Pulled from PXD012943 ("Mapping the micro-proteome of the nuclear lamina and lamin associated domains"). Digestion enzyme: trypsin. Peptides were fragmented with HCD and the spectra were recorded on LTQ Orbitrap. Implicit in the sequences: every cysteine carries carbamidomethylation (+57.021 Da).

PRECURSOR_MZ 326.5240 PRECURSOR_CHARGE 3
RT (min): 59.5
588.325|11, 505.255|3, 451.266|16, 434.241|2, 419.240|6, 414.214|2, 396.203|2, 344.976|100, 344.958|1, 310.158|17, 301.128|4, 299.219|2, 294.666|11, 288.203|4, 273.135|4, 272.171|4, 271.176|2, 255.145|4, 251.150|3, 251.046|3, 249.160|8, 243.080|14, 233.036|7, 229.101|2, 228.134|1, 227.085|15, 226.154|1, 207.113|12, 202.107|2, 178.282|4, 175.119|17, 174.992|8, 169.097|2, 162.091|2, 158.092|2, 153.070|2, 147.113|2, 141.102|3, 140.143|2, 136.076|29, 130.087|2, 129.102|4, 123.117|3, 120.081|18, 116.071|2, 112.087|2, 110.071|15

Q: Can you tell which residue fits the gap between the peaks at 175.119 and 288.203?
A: The residue mass of leucine or isoleucine (L/I) is 113.084, which matches the gap of 113.084.

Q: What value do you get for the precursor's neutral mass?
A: Evaluating 3 × (m/z − 1.00728) gives 976.550 Da.

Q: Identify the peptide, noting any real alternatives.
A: LYLHYLR (prob. 0.98)

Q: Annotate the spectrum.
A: 136.076 immonium Y; 175.119 y1; 451.266 y3; 110.071 immonium H; 588.325 y4; 294.666 y4++; 249.160 a2; 288.203 y2; 255.145 b4-H2O++; 158.092 y1-NH3; 414.214 YLH internal; 271.176 y2-NH3; 112.087 immonium R-NH3; 434.241 y3-NH3

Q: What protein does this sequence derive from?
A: Pericentrin (Pcnt, P48725), residues 2697 to 2703.

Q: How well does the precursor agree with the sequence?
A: Using the theoretical m/z of 326.5238, one obtains an error of +0.7 ppm.

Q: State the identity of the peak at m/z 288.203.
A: The peak at m/z 288.203 is the ion y2, which here means the last 2 residues (LR), charge 1+.

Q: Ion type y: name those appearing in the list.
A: y1, y2, y3 and y4.